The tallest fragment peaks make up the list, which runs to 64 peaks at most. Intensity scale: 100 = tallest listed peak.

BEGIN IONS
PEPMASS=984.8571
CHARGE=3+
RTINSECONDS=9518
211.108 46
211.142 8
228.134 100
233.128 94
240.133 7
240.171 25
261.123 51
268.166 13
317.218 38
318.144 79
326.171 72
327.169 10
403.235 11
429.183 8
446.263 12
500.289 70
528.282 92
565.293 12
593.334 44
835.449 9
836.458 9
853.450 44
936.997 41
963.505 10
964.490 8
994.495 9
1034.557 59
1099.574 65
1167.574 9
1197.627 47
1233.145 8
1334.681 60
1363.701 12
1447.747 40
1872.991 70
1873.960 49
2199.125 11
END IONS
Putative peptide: VQPYGPIPLDPAASVLHYAQEIFEGIK
Estimated probability: 0.99
Not ruled out: none close
Modified residues: none; Formula: C139H210N32O39; Calculated mass: 2951.5433 Da; Error: +2.1 ppm; Precursor neutral mass: 2951.549 Da; Order not shown by the fragments: V1-Q2, P3-Y4, G5-I7, P8-L9, P11-V15, E21-I22, G25-K27
Fragment matches:
- 211.108: b2-NH3+
- 211.142: int(PI)
- 228.134: b2+
- 233.128: int(PY-CO)
- 240.133: int(PAA)
- 261.123: int(PY)
- 268.166: int(GPI)
- 317.218: y3+
- 318.144: int(PYG)
- 326.171: int(PLD)
- 446.263: y4+
- 528.282: int(PYGPI)
- 593.334: y5+
- 835.449: y7+
- 836.458: y7+ 13C
- 936.997: y17++
- 963.505: y8+
- 994.495: y18++
- 1034.557: y9+
- 1099.574: y20++
- 1197.627: y10+
- 1233.145: y23++
- 1334.681: y11+
- 1447.747: y12+
- 1872.991: y17+

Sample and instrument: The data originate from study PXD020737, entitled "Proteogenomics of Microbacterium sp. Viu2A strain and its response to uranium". The sample material stems from Microbacterium sp. Sample conditions: strain: Viu2A. The digestion used trypsin. Instrument for these spectra: Q Exactive HF.